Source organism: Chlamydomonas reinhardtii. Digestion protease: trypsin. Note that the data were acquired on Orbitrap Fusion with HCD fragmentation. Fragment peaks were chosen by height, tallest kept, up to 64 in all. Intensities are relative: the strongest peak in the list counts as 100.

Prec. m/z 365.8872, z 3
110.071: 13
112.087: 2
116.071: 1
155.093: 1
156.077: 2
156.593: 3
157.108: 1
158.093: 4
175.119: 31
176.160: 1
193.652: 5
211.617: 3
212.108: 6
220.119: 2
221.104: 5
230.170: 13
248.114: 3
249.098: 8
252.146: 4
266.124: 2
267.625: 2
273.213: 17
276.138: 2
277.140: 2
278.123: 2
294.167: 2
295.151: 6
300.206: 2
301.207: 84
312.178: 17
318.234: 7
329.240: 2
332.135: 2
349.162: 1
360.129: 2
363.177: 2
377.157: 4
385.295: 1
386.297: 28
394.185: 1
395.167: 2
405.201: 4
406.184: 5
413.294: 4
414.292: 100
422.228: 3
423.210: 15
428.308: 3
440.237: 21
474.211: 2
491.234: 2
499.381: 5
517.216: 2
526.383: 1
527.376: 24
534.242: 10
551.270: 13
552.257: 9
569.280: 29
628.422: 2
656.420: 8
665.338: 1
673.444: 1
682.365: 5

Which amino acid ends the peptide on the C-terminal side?
R = arginine.

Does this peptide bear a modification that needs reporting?
Yes. To be listed: a TMT 6/10/11-plex tag on the N-terminus.

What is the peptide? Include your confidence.
1) [+229.1629]-AIIEQHR (98%)

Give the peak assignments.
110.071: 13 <imm. H>
112.087: 2 <imm. R-NH3>
116.071: 1 <?>
155.093: 1 <?>
156.077: 2 <?>
156.593: 3 <y2(2+)>
157.108: 1 <y1-H2O>
158.093: 4 <y1-NH3>
175.119: 31 <y1>
176.160: 1 <?>
193.652: 5 <?>
211.617: 3 <?>
212.108: 6 <y3-NH3(2+)>
220.119: 2 <?>
221.104: 5 <?>
230.170: 13 <cleaved tag>
248.114: 3 <?>
249.098: 8 <?>
252.146: 4 <?>
266.124: 2 <internal QH>
267.625: 2 <?>
273.213: 17 <a1>
276.138: 2 <y4-H2O(2+)>
277.140: 2 <?>
278.123: 2 <?>
294.167: 2 <y2-H2O>
295.151: 6 <y2-NH3>
300.206: 2 <?>
301.207: 84 <b1>
312.178: 17 <y2>
318.234: 7 <?>
329.240: 2 <?>
332.135: 2 <?>
349.162: 1 <?>
360.129: 2 <?>
363.177: 2 <?>
377.157: 4 <internal EQH-H2O>
385.295: 1 <?>
386.297: 28 <a2>
394.185: 1 <?>
395.167: 2 <internal EQH>
405.201: 4 <?>
406.184: 5 <?>
413.294: 4 <?>
414.292: 100 <b2>
422.228: 3 <y3-H2O>
423.210: 15 <y3-NH3>
428.308: 3 <?>
440.237: 21 <y3>
474.211: 2 <?>
491.234: 2 <?>
499.381: 5 <a3>
517.216: 2 <?>
526.383: 1 <?>
527.376: 24 <b3>
534.242: 10 <?>
551.270: 13 <y4-H2O>
552.257: 9 <y4-NH3>
569.280: 29 <y4>
628.422: 2 <a4>
656.420: 8 <b4>
665.338: 1 <y5-NH3>
673.444: 1 <?>
682.365: 5 <y5>

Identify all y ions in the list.
y1, y2, y3, y4 and y5.